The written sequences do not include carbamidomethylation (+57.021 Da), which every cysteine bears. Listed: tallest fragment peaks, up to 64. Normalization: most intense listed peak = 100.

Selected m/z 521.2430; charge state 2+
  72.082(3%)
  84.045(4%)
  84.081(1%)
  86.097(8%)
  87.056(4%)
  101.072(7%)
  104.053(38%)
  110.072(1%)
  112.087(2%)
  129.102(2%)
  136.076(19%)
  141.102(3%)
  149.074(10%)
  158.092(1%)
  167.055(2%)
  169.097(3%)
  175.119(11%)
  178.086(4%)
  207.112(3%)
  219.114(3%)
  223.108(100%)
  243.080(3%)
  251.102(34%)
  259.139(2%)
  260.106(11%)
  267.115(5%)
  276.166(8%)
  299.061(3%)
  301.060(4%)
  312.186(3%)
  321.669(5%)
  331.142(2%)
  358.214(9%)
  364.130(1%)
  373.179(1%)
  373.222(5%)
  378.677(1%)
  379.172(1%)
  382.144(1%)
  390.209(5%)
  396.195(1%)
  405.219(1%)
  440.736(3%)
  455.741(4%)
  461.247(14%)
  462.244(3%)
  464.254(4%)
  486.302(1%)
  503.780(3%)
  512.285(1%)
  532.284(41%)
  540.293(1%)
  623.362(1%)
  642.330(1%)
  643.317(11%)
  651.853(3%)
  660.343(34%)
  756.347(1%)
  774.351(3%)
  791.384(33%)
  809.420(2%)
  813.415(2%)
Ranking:
1. SYMQAANTR (99%)
Elemental formula: C42H68N14O15S; Theoretical neutral mass: 1040.4709 Da; Error: +0.5 ppm; Share of listed intensity explained: 79%; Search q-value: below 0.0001; Organism: Myxococcus xanthus; Neutral mass: 1040.471 Da; Residues the ladder does not order: S1-Y2
Peaks accounted for: 84.05 (Imm-Q-NH3), 87.06 (Imm-N), 101.07 (Imm-Q), 104.05 (Imm-M), 112.09 (Imm-R-NH3), 136.08 (Imm-Y), 158.09 (y1-NH3), 175.12 (y1), 223.11 (a2), 251.10 (b2), 259.14 (y2-NH3), 260.11 (internal-MQ), 276.17 (y2), 321.67 (y6-H2O 2+), 331.14 (internal-MQA), 364.13 (b3-H2O), 373.18 (y3-NH3), 382.14 (b3), 390.21 (y3), 396.20 (y7 2+), 461.25 (y4), 532.28 (y5), 642.33 (y6-H2O), 643.32 (y6-NH3), 660.34 (y6), 774.35 (y7-NH3), 791.38 (y7)

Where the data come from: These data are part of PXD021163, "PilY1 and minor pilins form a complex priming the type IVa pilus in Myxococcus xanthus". Taxonomy: Myxococcus xanthus DK 1622. Conditions of this sample: strain: DK1622 derivative. Protease for the digest: trypsin. Measured on Q Exactive.